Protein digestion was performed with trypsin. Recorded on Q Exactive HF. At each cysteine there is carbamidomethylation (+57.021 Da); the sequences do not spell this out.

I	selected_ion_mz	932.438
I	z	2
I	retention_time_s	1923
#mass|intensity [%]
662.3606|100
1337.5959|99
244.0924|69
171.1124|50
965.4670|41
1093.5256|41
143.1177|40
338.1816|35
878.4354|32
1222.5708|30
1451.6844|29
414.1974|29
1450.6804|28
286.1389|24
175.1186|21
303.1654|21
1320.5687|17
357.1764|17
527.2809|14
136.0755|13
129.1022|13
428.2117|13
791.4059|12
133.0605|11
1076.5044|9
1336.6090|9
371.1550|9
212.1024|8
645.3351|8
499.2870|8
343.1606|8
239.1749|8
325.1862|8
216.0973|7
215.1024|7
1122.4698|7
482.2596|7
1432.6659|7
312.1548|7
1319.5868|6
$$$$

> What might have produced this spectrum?
AVDQLN[Deamidated]EQSSEPNIYR
Estimated confidence: 0.99

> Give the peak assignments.
- imm Y, 136.0755
- a2, 143.1177
- b2, 171.1124
- y1, 175.1186
- int PN, 212.1024
- int VD, 215.1024
- int QS, 216.0973
- int DQ, 244.0924
- b3, 286.1389
- int PNI, 325.1862
- y2, 338.1816
- int VDQ, 343.1606
- int DQL, 357.1764
- b4, 414.1974
- a5, 499.2870
- b5, 527.2809
- y5-NH3, 645.3351
- y5, 662.3606
- y6, 791.4059
- y7, 878.4354
- y8, 965.4670
- y9-NH3, 1076.5044
- y9, 1093.5256
- y10, 1222.5708
- y11-H2O, 1319.5868
- y11-NH3, 1320.5687
- y11, 1337.5959
- y12-H2O, 1432.6659
- y12, 1450.6804
- y12+i, 1451.6844

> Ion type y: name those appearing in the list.
y1, y2, y5, y6, y7, y8, y9, y10, y11 and y12.

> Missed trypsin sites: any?
No.

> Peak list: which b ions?
b2, b3, b4 and b5.